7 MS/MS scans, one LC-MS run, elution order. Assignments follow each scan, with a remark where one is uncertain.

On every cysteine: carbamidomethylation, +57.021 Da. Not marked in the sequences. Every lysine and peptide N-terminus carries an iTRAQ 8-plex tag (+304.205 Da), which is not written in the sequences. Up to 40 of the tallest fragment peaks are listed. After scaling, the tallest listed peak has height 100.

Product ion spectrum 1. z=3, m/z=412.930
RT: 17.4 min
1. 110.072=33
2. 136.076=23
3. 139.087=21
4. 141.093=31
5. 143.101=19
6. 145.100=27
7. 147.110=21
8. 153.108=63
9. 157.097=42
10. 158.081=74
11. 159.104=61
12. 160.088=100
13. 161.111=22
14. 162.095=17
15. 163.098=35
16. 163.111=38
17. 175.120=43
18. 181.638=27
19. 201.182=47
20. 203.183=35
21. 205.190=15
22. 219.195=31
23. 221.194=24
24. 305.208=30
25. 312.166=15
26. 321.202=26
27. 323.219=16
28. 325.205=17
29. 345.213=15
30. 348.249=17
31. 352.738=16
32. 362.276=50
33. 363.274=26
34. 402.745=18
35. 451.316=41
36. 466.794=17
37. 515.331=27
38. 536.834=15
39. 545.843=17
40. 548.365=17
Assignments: no ion series assigned
Sequences that fit: none found
Observed mass: 1235.768 Da

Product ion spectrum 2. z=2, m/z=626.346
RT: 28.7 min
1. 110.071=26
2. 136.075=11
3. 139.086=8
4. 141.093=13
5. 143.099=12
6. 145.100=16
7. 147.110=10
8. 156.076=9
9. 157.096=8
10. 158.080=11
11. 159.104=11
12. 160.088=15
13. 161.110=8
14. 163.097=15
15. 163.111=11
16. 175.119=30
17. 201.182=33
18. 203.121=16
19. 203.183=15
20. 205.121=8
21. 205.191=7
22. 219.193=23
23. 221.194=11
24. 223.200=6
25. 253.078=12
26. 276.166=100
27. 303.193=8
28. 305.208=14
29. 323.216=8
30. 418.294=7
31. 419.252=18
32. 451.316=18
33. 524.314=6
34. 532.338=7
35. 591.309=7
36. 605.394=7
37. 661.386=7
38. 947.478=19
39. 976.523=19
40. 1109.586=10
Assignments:
175.119: y1
276.166: y2
419.252: b1
532.338: b2
591.309: y5
661.386: b3
976.523: b6
Sequences that fit:
1) NIESLDTR [0.65]
Observed mass: 1250.677 Da

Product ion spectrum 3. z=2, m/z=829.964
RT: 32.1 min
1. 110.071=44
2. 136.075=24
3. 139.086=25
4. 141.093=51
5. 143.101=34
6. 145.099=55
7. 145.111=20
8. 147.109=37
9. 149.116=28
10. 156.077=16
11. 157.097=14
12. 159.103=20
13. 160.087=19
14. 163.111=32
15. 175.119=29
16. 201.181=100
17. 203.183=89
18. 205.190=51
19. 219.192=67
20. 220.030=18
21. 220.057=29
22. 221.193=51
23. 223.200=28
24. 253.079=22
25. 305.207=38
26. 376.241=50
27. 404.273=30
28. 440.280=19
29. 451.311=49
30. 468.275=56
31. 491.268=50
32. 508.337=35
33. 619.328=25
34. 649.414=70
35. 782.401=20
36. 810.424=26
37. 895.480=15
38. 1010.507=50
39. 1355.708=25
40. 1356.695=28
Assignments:
136.075: Y immonium
376.241: b1
451.311: y1
491.268: b2
619.328: b3
649.414: y3
782.401: b4
895.480: b5
1010.507: b6
Sequences that fit:
1) ADQYLDPTK [0.85]
Chemical formula: C60[13C]14H119N17[15N]2O23
Observed mass: 1657.913 Da

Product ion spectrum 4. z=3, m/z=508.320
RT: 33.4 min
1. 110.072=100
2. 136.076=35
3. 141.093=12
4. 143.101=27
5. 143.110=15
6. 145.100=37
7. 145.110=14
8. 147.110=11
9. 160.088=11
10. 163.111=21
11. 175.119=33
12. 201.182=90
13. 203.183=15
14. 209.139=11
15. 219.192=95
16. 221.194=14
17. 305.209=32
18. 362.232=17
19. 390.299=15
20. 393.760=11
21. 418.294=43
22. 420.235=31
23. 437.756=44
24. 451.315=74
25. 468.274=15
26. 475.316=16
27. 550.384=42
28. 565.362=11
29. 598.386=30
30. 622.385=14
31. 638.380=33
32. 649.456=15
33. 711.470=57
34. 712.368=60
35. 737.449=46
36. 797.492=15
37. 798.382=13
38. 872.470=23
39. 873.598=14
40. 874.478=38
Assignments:
110.072: H immonium
136.076: Y immonium
305.209: intact tag
393.760: y4^2+
437.756: b5^2+
451.315: y1
468.274: b1
550.384: y2
638.380: b3
649.456: y3
737.449: b4
Sequences that fit:
1) YLGVHVVK [0.90]
Chemical formula: C58[13C]14H119N17[15N]2O16
Observed mass: 1521.938 Da

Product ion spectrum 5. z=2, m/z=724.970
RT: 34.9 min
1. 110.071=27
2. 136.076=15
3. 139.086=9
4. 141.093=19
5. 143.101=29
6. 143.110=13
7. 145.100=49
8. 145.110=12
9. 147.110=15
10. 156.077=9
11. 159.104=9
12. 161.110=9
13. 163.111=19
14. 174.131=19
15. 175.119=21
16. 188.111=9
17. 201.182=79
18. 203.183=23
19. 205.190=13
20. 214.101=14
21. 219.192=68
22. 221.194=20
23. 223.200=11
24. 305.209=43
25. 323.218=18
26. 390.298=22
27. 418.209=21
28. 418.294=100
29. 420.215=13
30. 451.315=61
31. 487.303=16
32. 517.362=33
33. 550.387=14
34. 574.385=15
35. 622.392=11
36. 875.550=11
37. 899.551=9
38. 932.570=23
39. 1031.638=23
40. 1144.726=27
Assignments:
390.298: a1
418.294: b1
451.315: y1
517.362: b2
550.387: y2
574.385: b3
875.550: y5
899.551: b6
932.570: y6
1031.638: y7
Sequences that fit:
1) IVGPEVVK [0.80]
Observed mass: 1447.925 Da

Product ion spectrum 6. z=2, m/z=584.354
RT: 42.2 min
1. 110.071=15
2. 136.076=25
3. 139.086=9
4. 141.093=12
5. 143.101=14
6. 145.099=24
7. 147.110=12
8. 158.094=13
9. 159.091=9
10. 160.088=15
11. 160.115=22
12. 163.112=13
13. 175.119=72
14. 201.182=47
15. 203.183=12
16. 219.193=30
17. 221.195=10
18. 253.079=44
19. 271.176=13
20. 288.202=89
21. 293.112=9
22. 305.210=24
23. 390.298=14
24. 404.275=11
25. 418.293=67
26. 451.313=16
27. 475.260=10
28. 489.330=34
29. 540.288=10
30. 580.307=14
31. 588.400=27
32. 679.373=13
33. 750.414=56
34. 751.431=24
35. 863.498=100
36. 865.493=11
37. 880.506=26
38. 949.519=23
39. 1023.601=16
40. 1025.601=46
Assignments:
136.076: Y immonium
158.094: y1-NH3
175.119: y1
271.176: y2-NH3
288.202: y2
293.112: int(YE)
305.210: intact tag
390.298: a1
418.293: b1
489.330: b2
580.307: y4
588.400: b3
679.373: y5
750.414: y6
880.506: b5
Sequences that fit:
1) LAVYELR [0.70]
Observed mass: 1166.693 Da

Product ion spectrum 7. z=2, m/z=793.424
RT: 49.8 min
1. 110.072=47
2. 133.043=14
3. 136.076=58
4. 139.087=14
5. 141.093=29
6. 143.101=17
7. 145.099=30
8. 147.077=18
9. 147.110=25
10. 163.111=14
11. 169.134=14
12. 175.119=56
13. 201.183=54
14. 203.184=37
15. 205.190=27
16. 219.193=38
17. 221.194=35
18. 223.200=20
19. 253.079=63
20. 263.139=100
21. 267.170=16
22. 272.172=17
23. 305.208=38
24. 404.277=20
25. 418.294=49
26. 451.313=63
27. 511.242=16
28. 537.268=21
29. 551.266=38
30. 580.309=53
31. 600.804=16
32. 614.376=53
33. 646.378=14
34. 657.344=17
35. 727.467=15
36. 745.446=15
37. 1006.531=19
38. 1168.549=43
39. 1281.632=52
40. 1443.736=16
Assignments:
136.076: Y immonium
175.119: y1
418.294: b1
580.309: y4
1006.531: b7
1168.549: y10
Sequences that fit:
1) LGSSLEDYLER [0.60]
Observed mass: 1584.833 Da

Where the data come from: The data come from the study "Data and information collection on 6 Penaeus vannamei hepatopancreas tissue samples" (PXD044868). This sample is of Penaeus vannamei origin. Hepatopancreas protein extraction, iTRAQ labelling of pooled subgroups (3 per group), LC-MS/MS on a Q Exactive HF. Conditions of this sample: material: hepatopancreas; treatment: white spot syndrome virus infection; time: 12 h post infection. The sample was digested using trypsin. MS/MS acquired on Q Exactive HF.